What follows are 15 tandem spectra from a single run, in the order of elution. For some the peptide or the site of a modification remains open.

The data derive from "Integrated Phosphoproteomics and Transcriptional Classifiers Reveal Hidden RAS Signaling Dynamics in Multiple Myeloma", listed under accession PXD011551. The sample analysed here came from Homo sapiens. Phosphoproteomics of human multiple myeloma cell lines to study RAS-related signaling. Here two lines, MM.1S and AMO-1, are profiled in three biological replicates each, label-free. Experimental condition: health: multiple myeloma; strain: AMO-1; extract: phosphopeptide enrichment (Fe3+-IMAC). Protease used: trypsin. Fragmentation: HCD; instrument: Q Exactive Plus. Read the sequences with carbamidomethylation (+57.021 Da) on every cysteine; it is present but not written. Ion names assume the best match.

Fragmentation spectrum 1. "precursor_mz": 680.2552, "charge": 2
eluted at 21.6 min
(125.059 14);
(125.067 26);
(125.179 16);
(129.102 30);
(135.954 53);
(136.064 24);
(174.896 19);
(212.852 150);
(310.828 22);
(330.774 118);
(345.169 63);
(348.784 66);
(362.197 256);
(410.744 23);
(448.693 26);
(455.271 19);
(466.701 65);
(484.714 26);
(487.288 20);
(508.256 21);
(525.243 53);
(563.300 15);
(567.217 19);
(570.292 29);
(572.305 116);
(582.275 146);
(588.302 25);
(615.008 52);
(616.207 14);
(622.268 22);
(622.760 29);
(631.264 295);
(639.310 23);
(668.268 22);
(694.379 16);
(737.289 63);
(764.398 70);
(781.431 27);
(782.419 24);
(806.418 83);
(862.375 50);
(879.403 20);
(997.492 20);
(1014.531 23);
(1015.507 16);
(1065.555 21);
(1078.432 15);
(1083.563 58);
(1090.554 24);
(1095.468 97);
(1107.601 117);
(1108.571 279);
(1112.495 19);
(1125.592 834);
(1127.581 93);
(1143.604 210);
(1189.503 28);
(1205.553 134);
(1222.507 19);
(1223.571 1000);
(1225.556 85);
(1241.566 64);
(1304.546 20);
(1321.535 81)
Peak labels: -
Proposed peptide: unknown

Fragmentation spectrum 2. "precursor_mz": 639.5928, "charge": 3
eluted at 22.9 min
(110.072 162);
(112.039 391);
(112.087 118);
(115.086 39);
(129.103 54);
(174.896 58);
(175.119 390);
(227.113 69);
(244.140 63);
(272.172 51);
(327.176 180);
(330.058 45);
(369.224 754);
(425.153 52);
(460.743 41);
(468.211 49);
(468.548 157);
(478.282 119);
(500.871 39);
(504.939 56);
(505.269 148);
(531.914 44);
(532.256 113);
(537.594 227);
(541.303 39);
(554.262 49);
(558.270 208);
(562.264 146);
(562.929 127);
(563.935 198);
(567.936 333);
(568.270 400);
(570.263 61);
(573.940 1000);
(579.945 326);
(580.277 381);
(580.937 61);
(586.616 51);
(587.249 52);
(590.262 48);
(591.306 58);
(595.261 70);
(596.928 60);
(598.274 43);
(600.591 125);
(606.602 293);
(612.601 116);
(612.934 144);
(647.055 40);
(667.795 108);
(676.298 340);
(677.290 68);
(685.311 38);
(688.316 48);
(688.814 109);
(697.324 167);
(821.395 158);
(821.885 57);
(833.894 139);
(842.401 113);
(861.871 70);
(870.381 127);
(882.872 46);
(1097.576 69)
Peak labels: -
Proposed peptide: no peptide assigned

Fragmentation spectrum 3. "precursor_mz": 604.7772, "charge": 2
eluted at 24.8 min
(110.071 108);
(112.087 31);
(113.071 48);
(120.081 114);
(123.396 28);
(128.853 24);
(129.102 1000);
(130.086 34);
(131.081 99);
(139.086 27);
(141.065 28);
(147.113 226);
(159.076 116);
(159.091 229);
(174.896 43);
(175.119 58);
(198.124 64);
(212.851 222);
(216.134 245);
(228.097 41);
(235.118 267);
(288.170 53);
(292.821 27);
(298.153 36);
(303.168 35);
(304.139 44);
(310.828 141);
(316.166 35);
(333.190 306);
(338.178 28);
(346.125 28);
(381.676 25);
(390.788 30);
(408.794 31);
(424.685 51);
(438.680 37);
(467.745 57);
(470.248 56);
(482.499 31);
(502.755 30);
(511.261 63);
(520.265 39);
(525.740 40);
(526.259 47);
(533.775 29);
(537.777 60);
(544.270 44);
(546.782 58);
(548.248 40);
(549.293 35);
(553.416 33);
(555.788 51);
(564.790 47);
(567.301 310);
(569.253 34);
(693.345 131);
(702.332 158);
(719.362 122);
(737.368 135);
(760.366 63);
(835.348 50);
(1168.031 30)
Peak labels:
147.113,y1 +K
333.190,y2 +W
470.248,y3 +H
567.301,y4 +P
835.348,y6 +TS[+79.9663]
525.740,y8^2 +SK
569.253,y9^2 +S
159.076,b2 +AS
438.680,b8^2
129.102,y1-18
130.086,y1-17
316.166,y2-17
549.293,y4-18
737.368,y6-98
520.265,y9-98^2
141.065,b2-18
228.097,b3-18
544.270,b6-98
131.081,a2
555.788,p-98^2
110.071,imm(H)
159.091,imm(W)
Proposed peptide: ASSKTS[+79.9663]PHWK
How sure: fairly high
Could also be: ASSKT[+79.9663]SPHWK [very low]

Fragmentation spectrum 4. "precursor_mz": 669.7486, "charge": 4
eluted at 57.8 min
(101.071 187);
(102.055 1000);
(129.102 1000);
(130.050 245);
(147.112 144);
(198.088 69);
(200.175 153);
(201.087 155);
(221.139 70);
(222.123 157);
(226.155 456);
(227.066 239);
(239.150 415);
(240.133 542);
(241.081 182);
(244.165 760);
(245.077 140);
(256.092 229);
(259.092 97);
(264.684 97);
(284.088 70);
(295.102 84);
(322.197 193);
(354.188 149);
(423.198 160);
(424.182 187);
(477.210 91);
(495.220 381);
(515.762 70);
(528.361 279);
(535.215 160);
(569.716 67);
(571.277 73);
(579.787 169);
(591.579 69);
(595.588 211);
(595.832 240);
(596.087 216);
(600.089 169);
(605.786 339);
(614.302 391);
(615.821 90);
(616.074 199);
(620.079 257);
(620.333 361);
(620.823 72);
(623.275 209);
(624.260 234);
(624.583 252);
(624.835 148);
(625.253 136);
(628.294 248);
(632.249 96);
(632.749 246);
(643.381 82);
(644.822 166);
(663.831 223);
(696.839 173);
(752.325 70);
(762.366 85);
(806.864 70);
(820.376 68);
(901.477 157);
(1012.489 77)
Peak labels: -
Proposed peptide: not identified

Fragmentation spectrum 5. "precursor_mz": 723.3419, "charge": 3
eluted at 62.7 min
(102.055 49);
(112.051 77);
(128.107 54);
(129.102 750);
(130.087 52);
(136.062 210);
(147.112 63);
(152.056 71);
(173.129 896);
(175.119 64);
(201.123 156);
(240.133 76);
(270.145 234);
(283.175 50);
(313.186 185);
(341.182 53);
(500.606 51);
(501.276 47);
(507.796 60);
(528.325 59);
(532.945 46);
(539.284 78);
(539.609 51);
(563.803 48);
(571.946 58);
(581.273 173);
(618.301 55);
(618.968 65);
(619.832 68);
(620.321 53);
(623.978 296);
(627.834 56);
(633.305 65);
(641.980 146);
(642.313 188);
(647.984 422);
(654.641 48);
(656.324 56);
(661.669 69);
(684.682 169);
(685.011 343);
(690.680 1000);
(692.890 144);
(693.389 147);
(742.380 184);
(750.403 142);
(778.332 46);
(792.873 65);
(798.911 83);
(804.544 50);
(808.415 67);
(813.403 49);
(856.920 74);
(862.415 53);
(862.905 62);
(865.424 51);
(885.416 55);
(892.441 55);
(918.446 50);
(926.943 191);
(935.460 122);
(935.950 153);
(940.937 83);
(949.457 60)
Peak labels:
147.112,y1 +K
528.325,y4 +PQR
507.796,y8^2
692.890,y11^2 +LQE
750.403,y12^2 +D
865.424,y14^2 +DD
201.123,b2 +SI
129.102,y1-18
130.087,y1-17
563.803,y9-17^2
627.834,y10-17^2
798.911,y13-18^2
856.920,y14-17^2
892.441,y15-17^2
935.460,y16-98^2
270.145,b3-98
341.182,b4-98
173.129,a2
690.680,p-98^3
102.055,imm(E)
693.389,y11^2 isotope
Proposed peptide: SIS[+79.9663]ADDDLQESSRRPQRK
How sure: fairly high

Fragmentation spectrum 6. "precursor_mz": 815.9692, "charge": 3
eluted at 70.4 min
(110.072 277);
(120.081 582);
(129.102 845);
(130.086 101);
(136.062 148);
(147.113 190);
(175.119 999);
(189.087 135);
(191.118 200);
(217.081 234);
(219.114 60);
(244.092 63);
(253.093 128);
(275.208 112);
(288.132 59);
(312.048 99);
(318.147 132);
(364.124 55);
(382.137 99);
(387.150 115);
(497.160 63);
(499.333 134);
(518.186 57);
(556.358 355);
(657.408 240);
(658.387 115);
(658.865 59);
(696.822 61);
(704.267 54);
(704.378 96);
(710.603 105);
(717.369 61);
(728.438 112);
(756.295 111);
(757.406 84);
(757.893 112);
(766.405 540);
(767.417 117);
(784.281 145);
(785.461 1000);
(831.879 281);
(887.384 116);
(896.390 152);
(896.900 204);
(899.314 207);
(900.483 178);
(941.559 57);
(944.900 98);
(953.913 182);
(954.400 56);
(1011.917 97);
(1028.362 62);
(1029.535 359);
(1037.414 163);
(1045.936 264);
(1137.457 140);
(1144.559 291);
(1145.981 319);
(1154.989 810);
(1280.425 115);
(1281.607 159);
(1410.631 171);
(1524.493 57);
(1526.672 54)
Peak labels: -
Proposed peptide: none found

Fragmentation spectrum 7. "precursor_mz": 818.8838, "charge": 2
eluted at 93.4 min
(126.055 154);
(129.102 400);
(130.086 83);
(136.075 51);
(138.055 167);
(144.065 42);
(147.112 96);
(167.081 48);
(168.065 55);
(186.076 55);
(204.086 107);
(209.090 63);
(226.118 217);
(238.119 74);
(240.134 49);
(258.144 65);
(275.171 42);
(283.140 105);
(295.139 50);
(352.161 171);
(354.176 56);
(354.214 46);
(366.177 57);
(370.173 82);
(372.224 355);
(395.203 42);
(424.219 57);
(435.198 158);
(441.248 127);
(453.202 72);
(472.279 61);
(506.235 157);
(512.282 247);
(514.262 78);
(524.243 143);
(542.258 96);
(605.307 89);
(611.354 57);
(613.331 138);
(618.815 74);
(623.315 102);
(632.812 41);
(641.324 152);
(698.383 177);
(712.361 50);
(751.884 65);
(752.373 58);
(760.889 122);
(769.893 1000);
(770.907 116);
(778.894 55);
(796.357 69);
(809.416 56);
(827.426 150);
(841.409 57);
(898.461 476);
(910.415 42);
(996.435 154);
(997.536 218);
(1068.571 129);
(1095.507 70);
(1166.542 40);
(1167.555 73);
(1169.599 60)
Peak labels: -
Proposed peptide: none found

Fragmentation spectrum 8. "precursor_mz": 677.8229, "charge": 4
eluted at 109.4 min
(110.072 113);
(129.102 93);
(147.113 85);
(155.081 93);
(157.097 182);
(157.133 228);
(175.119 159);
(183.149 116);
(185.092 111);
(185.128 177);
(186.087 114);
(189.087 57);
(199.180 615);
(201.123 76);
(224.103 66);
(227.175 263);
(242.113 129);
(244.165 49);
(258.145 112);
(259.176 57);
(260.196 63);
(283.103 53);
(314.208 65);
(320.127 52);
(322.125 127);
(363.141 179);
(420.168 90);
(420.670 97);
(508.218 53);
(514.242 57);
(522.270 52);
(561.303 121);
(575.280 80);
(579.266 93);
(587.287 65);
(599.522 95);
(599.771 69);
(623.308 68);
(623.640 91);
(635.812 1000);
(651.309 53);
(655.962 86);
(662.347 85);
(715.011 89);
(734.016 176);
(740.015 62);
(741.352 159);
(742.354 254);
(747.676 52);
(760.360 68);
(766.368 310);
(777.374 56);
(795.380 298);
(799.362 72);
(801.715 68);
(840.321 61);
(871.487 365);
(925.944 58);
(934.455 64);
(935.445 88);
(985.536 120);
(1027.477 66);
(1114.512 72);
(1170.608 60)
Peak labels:
175.119,y1 +R
522.270,y4 +SYP
651.309,y5 +E
587.287,y10^2
635.812,y11^2 +P
655.962,y17^3
747.676,y20^3 +SST
599.522,y22^4 +PG
227.175,b2 +II
314.208,b3 +S
934.455,y17-98^2
199.180,a2
224.103,int. SPG-18
242.113,int. SPG
599.771,y22^4 isotope
Proposed peptide: IISPGSSTPSSTRS[+79.9663]PPPGRDESYPR
How sure: low
Could also be: IISPGSSTPS[+79.9663]STRSPPPGRDESYPR [very low]; IISPGSSTPSS[+79.9663]TRSPPPGRDESYPR [very low]; IISPGSSTPSST[+79.9663]RSPPPGRDESYPR [very low]

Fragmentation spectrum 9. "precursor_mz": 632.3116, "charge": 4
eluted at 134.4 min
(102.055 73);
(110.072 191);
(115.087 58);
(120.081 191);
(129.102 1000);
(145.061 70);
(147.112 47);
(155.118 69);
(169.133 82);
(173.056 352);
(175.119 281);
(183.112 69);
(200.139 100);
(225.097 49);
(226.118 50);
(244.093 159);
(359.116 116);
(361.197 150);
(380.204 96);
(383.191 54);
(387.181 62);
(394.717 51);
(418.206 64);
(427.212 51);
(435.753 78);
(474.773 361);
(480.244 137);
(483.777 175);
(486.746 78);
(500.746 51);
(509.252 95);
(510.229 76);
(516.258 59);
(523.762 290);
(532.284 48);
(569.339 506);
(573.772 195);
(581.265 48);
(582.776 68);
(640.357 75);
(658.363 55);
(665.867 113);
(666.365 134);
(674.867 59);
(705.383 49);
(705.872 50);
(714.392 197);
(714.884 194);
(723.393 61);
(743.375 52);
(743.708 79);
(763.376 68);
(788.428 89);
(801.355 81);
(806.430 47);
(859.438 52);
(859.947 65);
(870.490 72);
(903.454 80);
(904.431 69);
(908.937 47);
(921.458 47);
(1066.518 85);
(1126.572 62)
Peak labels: -
Proposed peptide: no reliable match

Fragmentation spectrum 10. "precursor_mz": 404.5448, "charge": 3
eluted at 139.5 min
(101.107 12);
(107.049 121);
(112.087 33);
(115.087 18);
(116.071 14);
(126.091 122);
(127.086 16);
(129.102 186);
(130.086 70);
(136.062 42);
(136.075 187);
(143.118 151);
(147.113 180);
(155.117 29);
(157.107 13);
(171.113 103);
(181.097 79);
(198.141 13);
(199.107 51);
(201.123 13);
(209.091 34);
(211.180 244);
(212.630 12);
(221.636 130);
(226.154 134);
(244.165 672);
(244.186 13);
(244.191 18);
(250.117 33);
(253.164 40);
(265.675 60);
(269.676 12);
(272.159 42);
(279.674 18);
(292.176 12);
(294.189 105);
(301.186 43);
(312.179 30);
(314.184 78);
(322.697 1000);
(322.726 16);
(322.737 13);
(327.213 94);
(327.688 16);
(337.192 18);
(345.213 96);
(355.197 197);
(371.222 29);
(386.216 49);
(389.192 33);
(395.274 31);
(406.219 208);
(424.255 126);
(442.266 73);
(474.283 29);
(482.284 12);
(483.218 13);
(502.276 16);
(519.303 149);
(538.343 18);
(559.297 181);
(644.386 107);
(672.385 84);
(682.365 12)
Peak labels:
147.113,y1 +K
244.165,y2 +P
345.213,y3 +T
442.266,y4 +P
221.636,y4^2
171.113,b2 +GL
327.213,b3 +R
129.102,y1-18
130.086,y1-17
226.154,y2-18
424.255,y4-18
212.630,y4-18^2
559.297,b5-98
672.385,b6-98
143.118,a2
101.107,imm(K)
112.087,imm(R-17)
136.075,imm(Y)
Proposed peptide: GLRYS[+79.9663]LPTPK
How sure: high

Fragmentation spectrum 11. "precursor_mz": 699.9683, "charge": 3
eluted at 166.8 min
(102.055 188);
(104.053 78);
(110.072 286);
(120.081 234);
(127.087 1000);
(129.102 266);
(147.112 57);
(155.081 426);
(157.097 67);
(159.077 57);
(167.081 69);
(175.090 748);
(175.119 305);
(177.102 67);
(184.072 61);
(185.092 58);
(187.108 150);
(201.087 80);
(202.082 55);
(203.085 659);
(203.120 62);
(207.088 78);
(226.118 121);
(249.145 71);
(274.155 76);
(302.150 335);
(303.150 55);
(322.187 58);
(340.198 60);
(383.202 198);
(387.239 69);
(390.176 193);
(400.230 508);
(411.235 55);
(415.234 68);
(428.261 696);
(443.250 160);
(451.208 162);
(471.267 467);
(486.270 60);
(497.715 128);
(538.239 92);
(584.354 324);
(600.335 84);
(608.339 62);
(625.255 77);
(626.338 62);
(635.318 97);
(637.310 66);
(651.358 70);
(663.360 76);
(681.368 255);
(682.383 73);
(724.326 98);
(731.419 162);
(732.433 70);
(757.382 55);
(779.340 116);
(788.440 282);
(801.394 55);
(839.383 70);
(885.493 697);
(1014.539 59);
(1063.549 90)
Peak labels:
175.119,y1 +R
428.261,y4 +PGV
779.340,y7 +PSS[+79.9663]
390.176,y7^2
203.085,b2 +AM
302.150,b3 +V
411.235,y4-17
249.145,y5-98^2
681.368,y7-98
1063.549,y11-98
839.383,b8-98
175.090,a2
274.155,a3
104.053,imm(M)
110.072,imm(H)
120.081,imm(F)
Proposed peptide: AMVSPFHS[+79.9663]PPSTPSS[+79.9663]PGVR
How sure: low
Could also be: AMVS[+79.9663]PFHSPPSTPSS[+79.9663]PGVR [very low]; AMVSPFHS[+79.9663]PPSTPS[+79.9663]SPGVR [very low]

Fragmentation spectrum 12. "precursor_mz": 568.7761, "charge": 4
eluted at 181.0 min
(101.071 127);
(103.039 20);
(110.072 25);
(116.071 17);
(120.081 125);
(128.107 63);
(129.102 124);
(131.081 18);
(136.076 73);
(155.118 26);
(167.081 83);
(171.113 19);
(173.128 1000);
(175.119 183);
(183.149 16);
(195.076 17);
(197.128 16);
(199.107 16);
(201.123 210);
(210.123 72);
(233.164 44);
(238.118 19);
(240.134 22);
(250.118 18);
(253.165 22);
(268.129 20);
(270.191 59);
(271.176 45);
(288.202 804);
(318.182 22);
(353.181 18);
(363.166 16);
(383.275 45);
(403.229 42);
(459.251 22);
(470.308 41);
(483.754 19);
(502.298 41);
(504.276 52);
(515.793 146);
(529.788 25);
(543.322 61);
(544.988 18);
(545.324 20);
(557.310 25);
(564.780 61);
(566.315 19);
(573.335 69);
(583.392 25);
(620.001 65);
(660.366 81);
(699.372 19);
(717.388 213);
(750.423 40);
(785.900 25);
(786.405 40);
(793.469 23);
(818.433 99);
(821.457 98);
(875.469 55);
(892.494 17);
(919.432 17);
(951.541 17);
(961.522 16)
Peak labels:
175.119,y1 +R
288.202,y2 +I
403.229,y3 +D
502.298,y4 +V
573.335,y5 +A
660.366,y6 +S
717.388,y7 +G
818.433,y8 +T
201.123,b2 +TV
470.308,b4 +IR
583.392,b5 +L
270.191,y2-18
271.176,y2-17
699.372,y7-18
173.128,a2
171.113,int. AV
199.107,int. PT
383.275,int. IRL
Proposed peptide: TVIRLPSGS[+79.9663]GAAS[+79.9663]PTGSAVDIR
How sure: low
Could also be: TVIRLPS[+79.9663]GSGAAS[+79.9663]PTGSAVDIR [low]; TVIRLPS[+79.9663]GS[+79.9663]GAASPTGSAVDIR [very low]

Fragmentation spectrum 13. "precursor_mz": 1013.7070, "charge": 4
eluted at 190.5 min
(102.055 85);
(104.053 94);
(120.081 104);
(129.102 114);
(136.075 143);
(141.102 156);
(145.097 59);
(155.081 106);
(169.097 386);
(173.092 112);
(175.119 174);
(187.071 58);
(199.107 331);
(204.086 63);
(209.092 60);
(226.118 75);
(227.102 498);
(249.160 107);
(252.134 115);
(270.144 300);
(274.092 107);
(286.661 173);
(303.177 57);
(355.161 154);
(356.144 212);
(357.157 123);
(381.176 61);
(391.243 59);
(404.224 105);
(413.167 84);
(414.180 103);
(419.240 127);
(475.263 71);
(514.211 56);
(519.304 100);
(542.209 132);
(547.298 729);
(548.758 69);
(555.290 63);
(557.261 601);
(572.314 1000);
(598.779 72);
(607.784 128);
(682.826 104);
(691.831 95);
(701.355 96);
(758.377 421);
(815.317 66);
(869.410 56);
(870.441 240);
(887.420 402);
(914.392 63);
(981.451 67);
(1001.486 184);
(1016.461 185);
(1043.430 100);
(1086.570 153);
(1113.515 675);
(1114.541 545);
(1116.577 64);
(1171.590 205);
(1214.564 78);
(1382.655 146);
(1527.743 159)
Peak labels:
175.119,y1 +R
303.177,y2 +Q
404.224,y3 +T
475.263,y4 +A
572.314,y5 +P
286.661,y5^2
701.355,y6 +E
758.377,y7 +G
887.420,y8 +E
1016.461,y9 +E
1113.515,y10 +P
557.261,y10^2
1214.564,y11 +T
607.784,y11^2
1382.655,y13 +PA
691.831,y13^2
419.240,b3 +RYV
555.290,y5-17
869.410,y8-18
598.779,y11-18^2
682.826,y13-18^2
391.243,a3
141.102,int. PA-28
145.097,int. AT-28
155.081,int. GP
169.097,int. PA
173.092,int. AT
187.071,int. EG
199.107,int. TP
209.092,int. EP-18
227.102,int. EP
252.134,int. PAT-18
270.144,int. PAT
355.161,int. PEQ
356.144,int. PEE
413.167,int. PEEG
542.209,int. PEEGE
102.055,imm(E)
104.053,imm(M)
120.081,imm(F)
136.075,imm(Y)
Proposed peptide: RYVEPPEM[+15.9949]IGPMLPEQFS[+79.9663]DEVEPATPEEGEPATQR
How sure: low
Could also be: RYVEPPEMIGPM[+15.9949]LPEQFS[+79.9663]DEVEPATPEEGEPATQR [very low]; RY[+79.9663]VEPPEM[+15.9949]IGPMLPEQFSDEVEPATPEEGEPATQR [very low]

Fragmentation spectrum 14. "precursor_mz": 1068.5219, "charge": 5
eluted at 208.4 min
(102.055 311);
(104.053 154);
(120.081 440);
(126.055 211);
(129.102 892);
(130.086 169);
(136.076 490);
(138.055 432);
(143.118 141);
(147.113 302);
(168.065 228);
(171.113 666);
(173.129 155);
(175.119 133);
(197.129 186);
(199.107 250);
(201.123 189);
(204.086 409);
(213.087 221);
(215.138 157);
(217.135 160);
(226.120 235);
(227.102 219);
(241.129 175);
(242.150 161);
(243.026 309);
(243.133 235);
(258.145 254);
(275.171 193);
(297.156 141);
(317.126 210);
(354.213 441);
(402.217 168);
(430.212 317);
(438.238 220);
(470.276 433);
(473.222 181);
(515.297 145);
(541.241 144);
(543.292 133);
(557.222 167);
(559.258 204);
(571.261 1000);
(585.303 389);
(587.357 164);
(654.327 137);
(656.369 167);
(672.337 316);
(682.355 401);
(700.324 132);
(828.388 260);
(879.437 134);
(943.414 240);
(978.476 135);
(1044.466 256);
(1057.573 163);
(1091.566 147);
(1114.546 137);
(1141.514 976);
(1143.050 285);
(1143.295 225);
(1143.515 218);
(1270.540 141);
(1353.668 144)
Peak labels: -
Proposed peptide: no reliable match

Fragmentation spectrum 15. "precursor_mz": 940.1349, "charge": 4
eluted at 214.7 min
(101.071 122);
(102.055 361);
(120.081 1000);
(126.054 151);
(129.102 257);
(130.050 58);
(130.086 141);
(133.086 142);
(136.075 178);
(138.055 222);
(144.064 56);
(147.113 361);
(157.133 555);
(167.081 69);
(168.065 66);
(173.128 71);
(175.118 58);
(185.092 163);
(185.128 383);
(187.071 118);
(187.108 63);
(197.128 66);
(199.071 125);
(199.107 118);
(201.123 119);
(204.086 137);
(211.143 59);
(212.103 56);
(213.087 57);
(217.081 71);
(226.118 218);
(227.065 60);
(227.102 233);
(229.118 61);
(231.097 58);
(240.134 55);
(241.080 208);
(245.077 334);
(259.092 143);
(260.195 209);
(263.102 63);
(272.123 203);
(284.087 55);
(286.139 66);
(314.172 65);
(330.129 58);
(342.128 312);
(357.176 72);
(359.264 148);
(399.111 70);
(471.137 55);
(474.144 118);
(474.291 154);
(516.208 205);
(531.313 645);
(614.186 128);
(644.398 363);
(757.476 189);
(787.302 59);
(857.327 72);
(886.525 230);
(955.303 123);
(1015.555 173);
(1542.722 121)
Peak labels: -
Proposed peptide: unidentified